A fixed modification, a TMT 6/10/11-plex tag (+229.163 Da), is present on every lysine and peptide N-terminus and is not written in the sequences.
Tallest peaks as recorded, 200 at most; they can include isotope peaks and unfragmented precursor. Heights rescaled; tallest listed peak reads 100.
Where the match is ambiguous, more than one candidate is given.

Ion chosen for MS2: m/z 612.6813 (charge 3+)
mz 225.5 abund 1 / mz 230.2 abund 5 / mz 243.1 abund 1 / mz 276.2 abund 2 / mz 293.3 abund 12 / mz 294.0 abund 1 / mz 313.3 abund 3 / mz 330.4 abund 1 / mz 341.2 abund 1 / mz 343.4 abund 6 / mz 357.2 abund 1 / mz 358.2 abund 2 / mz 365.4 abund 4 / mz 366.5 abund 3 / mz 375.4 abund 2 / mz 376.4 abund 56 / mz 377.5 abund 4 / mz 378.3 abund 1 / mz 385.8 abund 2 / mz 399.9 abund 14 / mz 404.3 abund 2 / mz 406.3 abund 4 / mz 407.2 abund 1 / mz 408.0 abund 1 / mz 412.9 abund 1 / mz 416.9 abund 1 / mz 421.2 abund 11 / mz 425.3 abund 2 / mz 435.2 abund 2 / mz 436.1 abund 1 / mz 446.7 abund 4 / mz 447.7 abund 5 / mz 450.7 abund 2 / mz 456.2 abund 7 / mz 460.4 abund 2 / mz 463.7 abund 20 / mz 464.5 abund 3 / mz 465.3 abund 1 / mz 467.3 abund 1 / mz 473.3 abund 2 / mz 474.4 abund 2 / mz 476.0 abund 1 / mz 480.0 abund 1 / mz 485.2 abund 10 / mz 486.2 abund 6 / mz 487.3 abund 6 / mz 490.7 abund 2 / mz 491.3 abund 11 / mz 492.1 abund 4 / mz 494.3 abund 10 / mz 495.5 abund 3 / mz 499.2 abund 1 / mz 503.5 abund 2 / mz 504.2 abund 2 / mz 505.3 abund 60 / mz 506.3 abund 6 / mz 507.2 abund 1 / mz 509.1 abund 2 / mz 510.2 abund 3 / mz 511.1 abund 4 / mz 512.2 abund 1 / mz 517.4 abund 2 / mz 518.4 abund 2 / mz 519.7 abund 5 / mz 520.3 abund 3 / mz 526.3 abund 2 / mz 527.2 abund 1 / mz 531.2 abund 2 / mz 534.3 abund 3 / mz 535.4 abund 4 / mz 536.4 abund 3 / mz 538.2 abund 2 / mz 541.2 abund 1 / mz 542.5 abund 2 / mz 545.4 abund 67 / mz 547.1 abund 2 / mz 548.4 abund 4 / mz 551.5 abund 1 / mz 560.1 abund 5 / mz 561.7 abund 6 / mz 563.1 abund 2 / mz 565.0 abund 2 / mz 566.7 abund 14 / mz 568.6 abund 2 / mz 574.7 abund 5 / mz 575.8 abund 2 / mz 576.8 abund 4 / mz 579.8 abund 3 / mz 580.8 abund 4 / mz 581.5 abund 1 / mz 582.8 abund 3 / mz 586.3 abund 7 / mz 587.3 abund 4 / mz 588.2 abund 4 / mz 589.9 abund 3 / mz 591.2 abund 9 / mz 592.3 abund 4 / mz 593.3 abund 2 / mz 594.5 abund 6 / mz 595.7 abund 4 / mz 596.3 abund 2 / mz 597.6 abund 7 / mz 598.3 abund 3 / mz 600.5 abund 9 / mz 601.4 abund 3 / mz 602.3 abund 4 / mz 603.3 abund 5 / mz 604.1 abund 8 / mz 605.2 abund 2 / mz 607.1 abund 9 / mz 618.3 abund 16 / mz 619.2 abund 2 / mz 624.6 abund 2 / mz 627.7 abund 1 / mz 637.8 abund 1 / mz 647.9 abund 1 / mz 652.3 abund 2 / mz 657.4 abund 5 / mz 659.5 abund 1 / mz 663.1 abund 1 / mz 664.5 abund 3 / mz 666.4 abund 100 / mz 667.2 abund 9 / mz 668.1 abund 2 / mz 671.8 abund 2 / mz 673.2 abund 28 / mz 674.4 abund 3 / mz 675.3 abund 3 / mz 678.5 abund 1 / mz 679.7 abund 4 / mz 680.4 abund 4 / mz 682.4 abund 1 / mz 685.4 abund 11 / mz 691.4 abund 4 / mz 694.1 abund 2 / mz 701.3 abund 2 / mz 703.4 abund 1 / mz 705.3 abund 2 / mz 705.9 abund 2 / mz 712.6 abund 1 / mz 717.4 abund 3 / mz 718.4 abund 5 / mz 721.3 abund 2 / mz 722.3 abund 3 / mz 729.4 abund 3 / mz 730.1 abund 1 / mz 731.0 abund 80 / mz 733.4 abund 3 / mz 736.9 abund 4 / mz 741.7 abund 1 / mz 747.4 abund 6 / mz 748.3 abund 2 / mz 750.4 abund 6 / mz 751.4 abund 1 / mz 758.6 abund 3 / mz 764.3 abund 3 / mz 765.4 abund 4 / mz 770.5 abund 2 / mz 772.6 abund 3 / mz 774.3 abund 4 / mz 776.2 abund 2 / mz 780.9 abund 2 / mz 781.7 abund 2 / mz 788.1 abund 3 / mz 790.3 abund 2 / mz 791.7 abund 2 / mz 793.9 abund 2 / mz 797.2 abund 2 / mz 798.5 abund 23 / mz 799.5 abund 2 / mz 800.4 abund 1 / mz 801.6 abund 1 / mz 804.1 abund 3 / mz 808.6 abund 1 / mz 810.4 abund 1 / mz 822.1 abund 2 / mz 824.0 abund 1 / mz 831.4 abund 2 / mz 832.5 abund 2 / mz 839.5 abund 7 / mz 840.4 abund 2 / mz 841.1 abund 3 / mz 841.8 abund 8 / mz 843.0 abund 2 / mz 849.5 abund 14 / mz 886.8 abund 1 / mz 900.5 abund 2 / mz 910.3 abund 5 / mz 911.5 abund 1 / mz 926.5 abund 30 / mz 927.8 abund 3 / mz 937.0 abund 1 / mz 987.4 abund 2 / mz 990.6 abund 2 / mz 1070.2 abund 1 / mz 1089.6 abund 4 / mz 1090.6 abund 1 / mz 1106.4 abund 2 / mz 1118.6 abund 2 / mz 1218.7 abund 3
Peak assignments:
y1+	376.4
y1+ M+1	377.5
b5++	399.9
b6++	463.7
y2+	505.3
y2+ M+1	506.3
b7++	545.4
b3-H2O+	596.3
y3+	618.3
y3+ M+1	619.2
b9++	666.4
b4+	685.4
b10++	731.0
y4+	747.4
y4+ M+1	748.3
b5+	798.5
b5+ M+1	799.5
b6+	926.5
b7+	1089.6
b7+ M+1	1090.6
Matches:
  QQQALQYELEK [confident]
Mods: only the fixed ones; Elemental formula: C76[13C]8H136N18[15N]2O25; Calculated mass: 1835.0195 Da; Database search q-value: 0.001; Neutral mass: 1835.022 Da; Order taken from the database: Q1-A4

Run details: Peptides were produced with trypsin as the protease. Instrument: Orbitrap Fusion Lumos (fragmentation by CID). Fragment m/z values are accurate only to about 0.5.